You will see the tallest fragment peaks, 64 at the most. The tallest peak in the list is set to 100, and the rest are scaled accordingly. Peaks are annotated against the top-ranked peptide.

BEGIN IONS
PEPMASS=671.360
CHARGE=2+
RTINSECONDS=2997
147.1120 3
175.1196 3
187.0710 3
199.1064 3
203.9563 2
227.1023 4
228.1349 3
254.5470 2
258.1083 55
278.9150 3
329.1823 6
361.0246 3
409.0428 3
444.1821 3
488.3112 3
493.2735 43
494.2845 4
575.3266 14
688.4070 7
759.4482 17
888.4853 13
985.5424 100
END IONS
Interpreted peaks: 175.1196 y1, 187.0710 internal-GE, 199.1064 internal-PE-CO, 227.1023 internal-PE, 258.1083 b3, 493.2735 y9^2+, 575.3266 y5, 688.4070 y6, 759.4482 y7, 888.4853 y8, 985.5424 y9
What it could be:
#1 AGEVPEAIGK(+57.02)ASR - fair, 70%

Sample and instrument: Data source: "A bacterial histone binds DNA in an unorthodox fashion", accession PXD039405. Recorded for this sample: organism: Bdellovibrio bacteriovorus; material: cells; extract: whole cell extract; method: Q Exactive, HCD, 120 min gradient. The peptides come from proteins digested with trypsin. MS2 fragmentation method: HCD.